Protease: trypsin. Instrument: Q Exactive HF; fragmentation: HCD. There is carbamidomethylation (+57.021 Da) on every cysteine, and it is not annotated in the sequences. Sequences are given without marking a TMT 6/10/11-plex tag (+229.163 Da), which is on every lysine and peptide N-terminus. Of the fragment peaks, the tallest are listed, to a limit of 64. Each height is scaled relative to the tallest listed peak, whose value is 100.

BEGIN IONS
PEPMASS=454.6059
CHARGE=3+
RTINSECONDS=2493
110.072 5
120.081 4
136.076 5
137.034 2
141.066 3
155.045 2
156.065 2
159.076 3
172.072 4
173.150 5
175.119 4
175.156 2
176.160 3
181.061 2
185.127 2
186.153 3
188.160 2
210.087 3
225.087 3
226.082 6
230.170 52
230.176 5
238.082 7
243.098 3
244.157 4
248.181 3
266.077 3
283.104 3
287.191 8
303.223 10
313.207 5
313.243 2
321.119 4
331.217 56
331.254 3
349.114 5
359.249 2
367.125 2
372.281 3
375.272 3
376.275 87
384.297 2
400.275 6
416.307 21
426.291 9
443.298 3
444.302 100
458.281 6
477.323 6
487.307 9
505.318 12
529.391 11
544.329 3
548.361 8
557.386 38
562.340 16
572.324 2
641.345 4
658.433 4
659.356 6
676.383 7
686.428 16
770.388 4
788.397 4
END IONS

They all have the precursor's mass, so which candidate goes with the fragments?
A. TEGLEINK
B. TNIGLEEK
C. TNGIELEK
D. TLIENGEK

(D)
Count of matched b and y ions: 2 for A, 3 for B, 3 for C and 8 for D.

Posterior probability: 99%
Fragment annotation: 172.07 int(NG) | 230.17 intact tag | 244.16 y2-H2O^2+ | 303.22 a1 | 331.22 b1 | 359.25 y1-NH3 | 376.28 y1 | 416.31 a2 | 426.29 b2-H2O | 444.30 b2 | 487.31 y2-H2O | 505.32 y2 | 529.39 a3 | 544.33 y3-H2O | 557.39 b3 | 562.34 y3 | 658.43 a4 | 659.36 y4-NH3 | 676.38 y4 | 686.43 b4 | 788.40 y5-NH3